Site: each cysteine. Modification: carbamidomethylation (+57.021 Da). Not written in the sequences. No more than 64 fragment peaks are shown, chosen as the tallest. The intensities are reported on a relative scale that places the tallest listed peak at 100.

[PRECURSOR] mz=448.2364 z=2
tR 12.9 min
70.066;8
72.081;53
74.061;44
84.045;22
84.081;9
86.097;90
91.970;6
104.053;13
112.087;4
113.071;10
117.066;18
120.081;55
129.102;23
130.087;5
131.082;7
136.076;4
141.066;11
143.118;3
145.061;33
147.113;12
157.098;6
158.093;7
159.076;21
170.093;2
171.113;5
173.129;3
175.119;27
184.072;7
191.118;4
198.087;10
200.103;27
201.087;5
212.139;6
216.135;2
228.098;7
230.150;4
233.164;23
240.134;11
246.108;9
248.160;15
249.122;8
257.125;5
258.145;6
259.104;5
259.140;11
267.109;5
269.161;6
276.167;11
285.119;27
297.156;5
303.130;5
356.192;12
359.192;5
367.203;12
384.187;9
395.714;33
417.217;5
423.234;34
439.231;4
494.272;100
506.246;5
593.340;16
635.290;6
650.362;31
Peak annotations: y4 494.272, imm(F) 120.081, imm(V) 72.081, imm(T) 74.061, y3 423.234, b2 145.061, y8-18^2+ 395.714, y6 650.362, b4-18 285.119, y1 175.119, int GV-28 129.102, int GT 159.076, a2 117.066, y5 593.340, y7-18^2+ 367.203, y2 276.167, int TGV-18 240.134, y2-17 259.140, int GT-18 141.066, b5-18 384.187, b3 246.108, int FT 249.122, int GT-28 131.082, y1-17 158.093, b3-18 228.098, int GV 157.098, int TGV 258.145, int VA 171.113, b4 303.130, precursor-18^2+ 439.231, imm(R-17) 112.087, int VA-28 143.118
Best candidate: SGTGVAFTR
Probability: 99%
PTMs: none; Calculated monoisotopic mass: 894.4559 Da; Cleavages seen: 7 of 8; Precursor neutral mass: 894.458 Da; Order taken from the database: S1-G2

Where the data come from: Proteins were digested with trypsin. Precursors were fragmented using HCD; instrument: Q Exactive.